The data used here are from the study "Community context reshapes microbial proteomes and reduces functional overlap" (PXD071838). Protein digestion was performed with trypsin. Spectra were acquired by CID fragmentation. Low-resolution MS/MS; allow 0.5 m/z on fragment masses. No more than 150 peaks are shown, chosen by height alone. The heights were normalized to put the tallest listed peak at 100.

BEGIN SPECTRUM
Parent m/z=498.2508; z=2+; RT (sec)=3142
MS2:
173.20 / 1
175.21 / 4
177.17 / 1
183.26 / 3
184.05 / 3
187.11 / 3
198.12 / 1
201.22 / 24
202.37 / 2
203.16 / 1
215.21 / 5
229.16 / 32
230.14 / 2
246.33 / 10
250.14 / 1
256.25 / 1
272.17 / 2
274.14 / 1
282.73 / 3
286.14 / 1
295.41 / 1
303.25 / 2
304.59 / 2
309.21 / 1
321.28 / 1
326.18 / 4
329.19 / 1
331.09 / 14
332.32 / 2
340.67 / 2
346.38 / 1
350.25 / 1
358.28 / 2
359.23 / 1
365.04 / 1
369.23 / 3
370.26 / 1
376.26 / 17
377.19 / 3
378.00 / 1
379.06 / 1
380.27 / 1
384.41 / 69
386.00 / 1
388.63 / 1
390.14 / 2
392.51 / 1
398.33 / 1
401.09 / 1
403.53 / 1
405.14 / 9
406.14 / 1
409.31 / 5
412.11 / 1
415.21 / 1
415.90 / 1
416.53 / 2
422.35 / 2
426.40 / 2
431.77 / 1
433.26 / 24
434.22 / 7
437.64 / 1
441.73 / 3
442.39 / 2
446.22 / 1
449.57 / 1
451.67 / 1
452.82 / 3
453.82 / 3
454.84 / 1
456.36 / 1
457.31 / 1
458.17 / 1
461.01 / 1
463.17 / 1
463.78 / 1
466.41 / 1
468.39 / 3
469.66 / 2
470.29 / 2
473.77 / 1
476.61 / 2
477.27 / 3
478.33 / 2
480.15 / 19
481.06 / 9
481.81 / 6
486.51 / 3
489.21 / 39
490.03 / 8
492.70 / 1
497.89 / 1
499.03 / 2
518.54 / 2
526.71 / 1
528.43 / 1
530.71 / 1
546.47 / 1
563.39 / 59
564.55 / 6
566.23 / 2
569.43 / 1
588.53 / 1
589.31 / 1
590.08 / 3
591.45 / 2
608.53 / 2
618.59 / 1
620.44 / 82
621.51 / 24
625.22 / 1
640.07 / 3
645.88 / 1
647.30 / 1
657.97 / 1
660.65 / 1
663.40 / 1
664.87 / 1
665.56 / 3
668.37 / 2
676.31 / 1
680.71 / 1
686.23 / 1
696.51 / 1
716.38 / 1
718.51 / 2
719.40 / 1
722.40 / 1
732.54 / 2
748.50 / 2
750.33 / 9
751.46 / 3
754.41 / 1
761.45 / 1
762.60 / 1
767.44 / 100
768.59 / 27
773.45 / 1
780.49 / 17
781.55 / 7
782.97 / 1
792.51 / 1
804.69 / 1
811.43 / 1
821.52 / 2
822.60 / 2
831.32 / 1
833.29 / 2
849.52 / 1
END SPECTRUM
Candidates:
- DLFGPGYAR (99%)
Mods: none
Formula: C46H66N12O13
Calculated monoisotopic mass: 994.4872 Da
Precursor mass error: -0.2 ppm
Matched intensity: 67%
Backbone bonds with an ion: 6 of 8
Source protein: ABC-type glycerol-3-phosphate transport system, substrate-binding protein (SAMN02745229_00490, A0A1M5T5D0)
Residues whose order the peaks leave open: D1-L2, P5-G6
What each peak is: y1 (175.21), y2 (246.33), y3 (409.31), y5 (563.39), y6 (620.44), y7 (767.44), y7^2 (384.41), b2 (229.16), b3 (376.26), b4 (433.26), b7 (750.33), b8 (821.52), a2 (201.22), prec-18^2 (489.21), b3+i (377.19), b4+i (434.22), y5+i (564.55), y6+i (621.51), b7+i (751.46), y7+i (768.59)